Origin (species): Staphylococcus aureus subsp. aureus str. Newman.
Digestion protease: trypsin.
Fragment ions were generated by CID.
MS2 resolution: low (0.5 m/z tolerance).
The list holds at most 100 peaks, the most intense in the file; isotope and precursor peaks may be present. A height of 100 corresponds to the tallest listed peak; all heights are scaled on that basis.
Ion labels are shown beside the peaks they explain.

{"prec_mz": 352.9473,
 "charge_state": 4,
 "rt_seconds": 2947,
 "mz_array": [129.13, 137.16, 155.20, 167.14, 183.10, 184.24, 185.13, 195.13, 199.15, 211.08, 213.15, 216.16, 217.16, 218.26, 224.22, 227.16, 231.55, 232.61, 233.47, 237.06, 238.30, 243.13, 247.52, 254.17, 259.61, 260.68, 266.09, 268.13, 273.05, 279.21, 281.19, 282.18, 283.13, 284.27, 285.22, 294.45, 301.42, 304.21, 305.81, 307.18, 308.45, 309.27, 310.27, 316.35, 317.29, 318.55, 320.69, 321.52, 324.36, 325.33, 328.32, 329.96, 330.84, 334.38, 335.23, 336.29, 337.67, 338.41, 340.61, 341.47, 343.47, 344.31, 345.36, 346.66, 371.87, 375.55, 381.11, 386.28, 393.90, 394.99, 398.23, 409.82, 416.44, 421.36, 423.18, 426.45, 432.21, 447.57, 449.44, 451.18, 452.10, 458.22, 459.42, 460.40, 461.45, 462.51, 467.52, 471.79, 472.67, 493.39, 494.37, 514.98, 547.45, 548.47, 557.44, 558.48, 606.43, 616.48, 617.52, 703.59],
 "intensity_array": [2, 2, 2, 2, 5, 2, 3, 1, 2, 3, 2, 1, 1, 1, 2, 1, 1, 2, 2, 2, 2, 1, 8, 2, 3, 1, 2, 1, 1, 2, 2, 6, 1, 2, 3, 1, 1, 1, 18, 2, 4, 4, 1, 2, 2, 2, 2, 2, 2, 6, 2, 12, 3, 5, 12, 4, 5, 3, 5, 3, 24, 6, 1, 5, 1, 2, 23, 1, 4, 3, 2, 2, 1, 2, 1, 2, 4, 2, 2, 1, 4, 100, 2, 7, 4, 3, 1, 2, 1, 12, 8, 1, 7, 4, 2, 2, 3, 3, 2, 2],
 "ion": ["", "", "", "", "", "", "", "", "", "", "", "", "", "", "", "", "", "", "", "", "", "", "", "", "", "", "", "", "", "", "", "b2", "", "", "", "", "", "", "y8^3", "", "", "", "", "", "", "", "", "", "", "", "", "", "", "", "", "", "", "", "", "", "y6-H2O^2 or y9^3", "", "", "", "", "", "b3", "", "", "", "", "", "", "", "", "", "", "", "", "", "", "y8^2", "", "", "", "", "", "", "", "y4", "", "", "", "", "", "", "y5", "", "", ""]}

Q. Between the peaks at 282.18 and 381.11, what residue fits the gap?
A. For a gap of 98.93, the match is valine (V), with residue mass 99.07.

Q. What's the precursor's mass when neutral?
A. (m/z − 1.00728) × 4 = 1407.760 Da.

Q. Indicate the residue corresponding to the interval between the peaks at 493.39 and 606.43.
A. The step is 113.04; leucine or isoleucine (L/I) has residue mass 113.08 and matches it.

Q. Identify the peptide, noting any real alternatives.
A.
- R[Label:13C(6)15N(4)]DVLPDPIHNSK[Label:13C(6)15N(2)] - confident, 98%